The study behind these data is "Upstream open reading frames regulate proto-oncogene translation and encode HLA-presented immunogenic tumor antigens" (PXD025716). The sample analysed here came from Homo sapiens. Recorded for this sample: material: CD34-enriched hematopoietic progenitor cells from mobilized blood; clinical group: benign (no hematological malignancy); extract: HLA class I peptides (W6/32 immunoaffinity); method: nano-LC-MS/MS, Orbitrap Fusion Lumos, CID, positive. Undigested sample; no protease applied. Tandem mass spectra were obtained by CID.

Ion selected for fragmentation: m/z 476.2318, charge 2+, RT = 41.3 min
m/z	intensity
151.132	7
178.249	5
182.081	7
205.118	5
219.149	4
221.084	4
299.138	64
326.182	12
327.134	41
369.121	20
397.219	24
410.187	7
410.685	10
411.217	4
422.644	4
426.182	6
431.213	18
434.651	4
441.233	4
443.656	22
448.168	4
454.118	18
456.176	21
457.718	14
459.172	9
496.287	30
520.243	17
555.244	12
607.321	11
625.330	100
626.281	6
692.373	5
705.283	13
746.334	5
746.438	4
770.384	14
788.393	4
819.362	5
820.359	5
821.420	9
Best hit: YYEVAGHL
Confidence: 0.99
PTMs: none
Calculated monoisotopic mass: 950.4498 Da
Mass error: -0.8 ppm
Organism: Homo sapiens
Order not shown by the fragments: G6-H7
Peak labels:
| m/z | ion |
|---|---|
| 326.182 | y3+ |
| 397.219 | y4+ |
| 496.287 | y5+ |
| 625.330 | y6+ |
| 788.393 | y7+ |
| 327.134 | b2+ |
| 456.176 | b3+ |
| 555.244 | b4+ |
| 626.281 | b5+ |
| 820.359 | b7+ |
| 410.685 | b7++ |
| 607.321 | y6-H2O+ |
| 770.384 | y7-H2O+ |
| 299.138 | a2+ |